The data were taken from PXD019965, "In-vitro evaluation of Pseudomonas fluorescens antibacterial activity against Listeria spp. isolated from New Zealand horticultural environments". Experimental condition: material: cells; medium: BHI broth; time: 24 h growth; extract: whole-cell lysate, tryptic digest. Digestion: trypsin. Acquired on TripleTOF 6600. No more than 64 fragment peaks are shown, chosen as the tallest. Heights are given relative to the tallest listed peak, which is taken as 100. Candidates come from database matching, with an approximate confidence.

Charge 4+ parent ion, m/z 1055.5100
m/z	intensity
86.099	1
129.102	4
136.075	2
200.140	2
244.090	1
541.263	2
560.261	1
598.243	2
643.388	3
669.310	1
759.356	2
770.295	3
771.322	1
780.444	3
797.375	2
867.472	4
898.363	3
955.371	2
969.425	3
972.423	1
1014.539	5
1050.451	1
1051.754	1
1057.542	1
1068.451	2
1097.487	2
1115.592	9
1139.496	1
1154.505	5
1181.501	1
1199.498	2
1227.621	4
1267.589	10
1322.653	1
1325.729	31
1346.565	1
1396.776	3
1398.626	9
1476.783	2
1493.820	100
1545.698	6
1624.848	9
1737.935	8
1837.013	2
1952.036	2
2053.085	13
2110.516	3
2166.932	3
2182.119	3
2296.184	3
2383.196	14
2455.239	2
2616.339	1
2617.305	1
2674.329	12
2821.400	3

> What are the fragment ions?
[(643.39, "y5"), (780.44, "y6 +H"), (867.47, "y7 +S"), (1014.54, "y8 +F"), (1115.59, "y9 +T"), (1325.73, "y11 +PI"), (1396.78, "y12 +A"), (1493.82, "y13 +P"), (1624.85, "y14 +M"), (1737.94, "y15 +L"), (1837.01, "y16 +V"), (1952.04, "y17 +D"), (2053.09, "y18 +T"), (2182.12, "y19 +E"), (2296.18, "y20 +N"), (2383.20, "y21 +S"), (1227.62, "y22²⁺ +A"), (2617.31, "y23 +Y"), (2674.33, "y24 +G"), (2821.40, "y25 +F"), (200.14, "b2 +AK"), (541.26, "b5 +PED"), (669.31, "b6 +Q"), (797.38, "b8 +GA"), (969.43, "b10 +GD"), (1097.49, "b11 +Q"), (1154.51, "b12 +G"), (1267.59, "b13 +L"), (1398.63, "b14 +M"), (1545.70, "b15 +F"), (2166.93, "b21"), (1476.78, "y13-NH3"), (598.24, "internal PEDQGA"), (136.08, "Y immonium")]

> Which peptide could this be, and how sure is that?
AKPEDQGAGDQGLMFGYASNETDVLMPAPITFSHQLVQR
Confidence in the match: almost certain, 99%
Runners-up: none

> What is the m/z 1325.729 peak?
mz=1325.729; ion=y11; description=the last 11 residues (PITFSHQLVQR), charge 1+

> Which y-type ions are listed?
y5, y6, y7, y8, y9, y11, y12, y13, y14, y15, y16, y17, y18, y19, y20, y21, y22, y23, y24 and y25.